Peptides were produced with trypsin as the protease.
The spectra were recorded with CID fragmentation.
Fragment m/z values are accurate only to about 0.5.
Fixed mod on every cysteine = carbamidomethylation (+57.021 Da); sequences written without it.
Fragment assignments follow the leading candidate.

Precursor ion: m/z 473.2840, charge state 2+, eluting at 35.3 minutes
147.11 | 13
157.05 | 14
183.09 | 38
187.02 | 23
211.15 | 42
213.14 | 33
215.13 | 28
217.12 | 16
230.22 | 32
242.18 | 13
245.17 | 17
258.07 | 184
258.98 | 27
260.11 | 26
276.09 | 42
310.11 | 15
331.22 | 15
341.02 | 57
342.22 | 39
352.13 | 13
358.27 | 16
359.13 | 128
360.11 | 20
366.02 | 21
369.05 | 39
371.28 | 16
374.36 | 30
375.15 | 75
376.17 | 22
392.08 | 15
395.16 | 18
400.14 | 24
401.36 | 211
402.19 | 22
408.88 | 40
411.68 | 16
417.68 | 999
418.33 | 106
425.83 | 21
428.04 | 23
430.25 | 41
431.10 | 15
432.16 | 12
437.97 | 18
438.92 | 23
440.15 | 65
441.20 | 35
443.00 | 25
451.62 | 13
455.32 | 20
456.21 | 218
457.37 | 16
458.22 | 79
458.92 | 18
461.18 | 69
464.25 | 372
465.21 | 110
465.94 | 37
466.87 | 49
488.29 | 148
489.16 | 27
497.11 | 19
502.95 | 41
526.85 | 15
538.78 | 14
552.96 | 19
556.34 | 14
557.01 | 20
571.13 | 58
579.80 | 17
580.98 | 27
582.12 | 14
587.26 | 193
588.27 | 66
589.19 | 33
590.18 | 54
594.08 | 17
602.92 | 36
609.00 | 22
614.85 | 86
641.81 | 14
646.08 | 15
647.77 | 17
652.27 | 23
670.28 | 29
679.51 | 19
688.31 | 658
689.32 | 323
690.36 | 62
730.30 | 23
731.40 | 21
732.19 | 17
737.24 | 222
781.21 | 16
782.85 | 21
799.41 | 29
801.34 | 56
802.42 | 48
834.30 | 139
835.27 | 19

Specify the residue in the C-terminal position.
Lysine [K].

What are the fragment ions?
276.09 [y2]; 375.15 [y3]; 488.29 [y4]; 587.26 [y5]; 688.31 [y6]; 401.36 [y7^2+]; 258.07 [b3]; 359.13 [b4]; 458.22 [b5]; 799.41 [b8]; 341.02 [b4-18]; 440.15 [b5-18]; 652.27 [b7-18]; 464.25 [parent-18^2+]; 360.11 [b4 iso1]; 376.17 [y3 iso1]; 489.16 [y4 iso1]; 588.27 [y5 iso1]; 689.32 [y6 iso1]

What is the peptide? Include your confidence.
  SGITVIVEK, probability 99%

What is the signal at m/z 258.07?
m/z 258.07 is b3: the first 3 residues (SGI), charge 1+.

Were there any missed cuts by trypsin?
No missed cleavages.

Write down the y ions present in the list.
y2, y3, y4, y5, y6 and y7.